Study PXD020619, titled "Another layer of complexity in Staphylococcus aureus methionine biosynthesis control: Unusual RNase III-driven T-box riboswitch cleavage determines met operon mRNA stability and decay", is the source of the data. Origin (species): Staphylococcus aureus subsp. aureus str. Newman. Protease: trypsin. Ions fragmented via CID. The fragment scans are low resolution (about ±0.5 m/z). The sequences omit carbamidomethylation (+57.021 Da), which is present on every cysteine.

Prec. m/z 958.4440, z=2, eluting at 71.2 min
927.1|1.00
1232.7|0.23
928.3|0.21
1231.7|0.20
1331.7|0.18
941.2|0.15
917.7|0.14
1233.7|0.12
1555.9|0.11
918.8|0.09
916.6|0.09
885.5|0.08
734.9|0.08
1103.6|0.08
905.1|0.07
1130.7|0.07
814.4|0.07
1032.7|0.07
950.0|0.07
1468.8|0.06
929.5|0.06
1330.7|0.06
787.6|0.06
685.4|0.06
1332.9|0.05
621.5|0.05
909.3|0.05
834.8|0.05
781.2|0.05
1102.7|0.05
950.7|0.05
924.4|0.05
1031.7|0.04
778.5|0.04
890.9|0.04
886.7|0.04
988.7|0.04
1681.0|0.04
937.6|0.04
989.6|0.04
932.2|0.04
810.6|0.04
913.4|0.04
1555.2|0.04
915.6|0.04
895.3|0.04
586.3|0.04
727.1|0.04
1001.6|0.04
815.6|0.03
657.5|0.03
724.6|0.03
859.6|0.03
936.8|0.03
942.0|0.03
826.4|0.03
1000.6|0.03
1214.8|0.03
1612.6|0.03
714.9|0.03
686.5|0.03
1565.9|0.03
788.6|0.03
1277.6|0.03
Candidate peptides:
- M(+15.99)TLSHVEADEFSTFASK (prob. 99%)
Mass error: +3.4 ppm
Bond coverage: 6 of 16
Organism: Staphylococcus aureus
Precursor neutral mass: 1914.873 Da
Fragment matches: 586.3 [b(5)], 657.5 [a(6)], 685.4 [b(6)], 686.5 [b(6) 13C], 787.6 [y(7)], 788.6 [y(7) 13C], 814.4 [b(7)], 885.5 [b(8)], 916.6 [y(8)], 1000.6 [b(9)], 1102.7 [y(10)], 1231.7 [y(11)], 1330.7 [y(12)]